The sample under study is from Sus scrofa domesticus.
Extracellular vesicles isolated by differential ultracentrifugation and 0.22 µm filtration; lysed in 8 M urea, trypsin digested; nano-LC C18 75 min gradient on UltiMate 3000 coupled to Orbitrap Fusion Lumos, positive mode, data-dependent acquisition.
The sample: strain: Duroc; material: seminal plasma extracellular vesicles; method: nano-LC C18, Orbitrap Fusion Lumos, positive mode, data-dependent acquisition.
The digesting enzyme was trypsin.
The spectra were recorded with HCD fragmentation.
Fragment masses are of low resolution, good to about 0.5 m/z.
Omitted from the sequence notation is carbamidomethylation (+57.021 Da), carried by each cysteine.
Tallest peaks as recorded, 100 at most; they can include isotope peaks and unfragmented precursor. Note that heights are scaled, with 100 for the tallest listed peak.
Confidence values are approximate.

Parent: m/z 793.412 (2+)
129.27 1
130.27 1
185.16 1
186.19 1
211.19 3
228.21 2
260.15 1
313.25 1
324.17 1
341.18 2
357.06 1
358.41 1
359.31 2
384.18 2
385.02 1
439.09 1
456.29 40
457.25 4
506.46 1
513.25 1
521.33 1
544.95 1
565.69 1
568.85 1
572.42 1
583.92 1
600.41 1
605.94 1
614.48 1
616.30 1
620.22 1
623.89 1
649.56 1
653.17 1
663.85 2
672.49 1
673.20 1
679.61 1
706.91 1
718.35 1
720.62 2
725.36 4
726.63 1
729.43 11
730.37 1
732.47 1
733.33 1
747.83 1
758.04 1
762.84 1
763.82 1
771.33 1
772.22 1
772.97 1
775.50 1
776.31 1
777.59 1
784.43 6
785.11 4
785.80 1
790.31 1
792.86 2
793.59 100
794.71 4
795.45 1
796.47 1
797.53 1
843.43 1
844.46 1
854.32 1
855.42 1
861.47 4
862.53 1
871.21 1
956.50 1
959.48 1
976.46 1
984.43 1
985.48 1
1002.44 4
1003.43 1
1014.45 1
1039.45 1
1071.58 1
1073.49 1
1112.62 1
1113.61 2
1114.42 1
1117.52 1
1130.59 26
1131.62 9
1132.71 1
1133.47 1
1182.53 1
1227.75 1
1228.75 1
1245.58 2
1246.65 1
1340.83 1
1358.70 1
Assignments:
- b2-NH3, 211.19
- b2, 228.21
- a3, 313.25
- y3, 359.31
- b4, 456.29
- b4+i, 457.25
- b12^2, 663.85
- b7, 725.36
- y6, 732.47
- y6+i, 733.33
- precursor-H2O^2, 784.43
- b8, 854.32
- b8+i, 855.42
- y7, 861.47
- y7+i, 862.53
- y10-H2O, 1112.62
- y10-NH3, 1113.61
- y10-NH3+i, 1114.42
- y10, 1130.59
- y10+i, 1131.62
- y11, 1245.58
- y11+i, 1246.65
Best candidate: ARIN[Deamidated]GPDECGRVIK (99%)
Mods: deamidation on N4
Formula: C65H112N22O22S
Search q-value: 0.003
Residues the ladder does not order: A1-R2, G5-D7, C9-R11, I13-K14